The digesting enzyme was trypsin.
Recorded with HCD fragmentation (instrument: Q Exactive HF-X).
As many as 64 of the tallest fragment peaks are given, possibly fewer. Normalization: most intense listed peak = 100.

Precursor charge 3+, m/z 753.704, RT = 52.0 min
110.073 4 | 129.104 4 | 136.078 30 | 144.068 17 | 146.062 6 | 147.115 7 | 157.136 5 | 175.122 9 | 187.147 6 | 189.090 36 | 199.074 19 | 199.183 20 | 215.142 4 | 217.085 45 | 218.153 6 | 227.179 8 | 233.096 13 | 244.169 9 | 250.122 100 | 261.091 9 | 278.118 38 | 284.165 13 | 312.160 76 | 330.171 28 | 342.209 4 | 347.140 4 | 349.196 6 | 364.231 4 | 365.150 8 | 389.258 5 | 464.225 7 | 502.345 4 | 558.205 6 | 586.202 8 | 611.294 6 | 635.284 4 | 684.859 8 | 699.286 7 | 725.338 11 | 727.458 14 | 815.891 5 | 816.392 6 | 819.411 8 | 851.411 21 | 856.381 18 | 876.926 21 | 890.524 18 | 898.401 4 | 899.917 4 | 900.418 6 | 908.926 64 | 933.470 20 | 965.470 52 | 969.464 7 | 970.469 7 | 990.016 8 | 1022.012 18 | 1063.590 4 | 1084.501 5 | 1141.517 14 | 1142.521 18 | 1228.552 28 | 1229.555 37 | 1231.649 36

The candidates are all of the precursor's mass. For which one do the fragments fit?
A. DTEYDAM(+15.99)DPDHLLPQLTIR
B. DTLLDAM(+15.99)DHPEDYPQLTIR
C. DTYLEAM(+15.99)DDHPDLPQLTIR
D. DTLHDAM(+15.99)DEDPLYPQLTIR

Answer B: DTLLDAM(+15.99)DHPEDYPQLTIR.

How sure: 99%
Fragment ions:
110.07  immonium H
136.08  immonium Y
175.12  y(1)
187.15  internal TL-CO
189.09  a(2)
199.07  b(2)-H2O
199.18  internal LL-CO
215.14  internal TL
217.09  b(2)
227.18  internal LL
312.16  b(3)-H2O
330.17  b(3)
342.21  internal LLD
364.23  y(6)^2
389.26  y(3)
502.35  y(4)
684.86  y(11)^2
727.46  y(6)
815.89  y(13)^2
816.39  y(13)^2 iso1
819.41  y(14)-CH4SO^2
851.41  y(14)^2
876.93  y(15)-CH4SO^2
890.52  y(7)
899.92  y(15)-H2O^2
900.42  y(15)-NH3^2
908.93  y(15)^2
933.47  y(16)-CH4SO^2
965.47  y(16)^2
990.02  y(17)-CH4SO^2
1022.01  y(17)^2
1231.65  y(10)
Probable co-eluting peptide: NYSGDIMNFDMAK (2+, m/z 753.33): y(1) 147.12, y(2) 218.15, b(2) 278.12, y(3) 349.20, b(3) 365.15, y(4) 464.23, y(5) 611.29, y(6) 725.34, y(7) 856.38, y(8) 969.46, y(9) 1084.50, y(10) 1141.52, y(11) 1228.55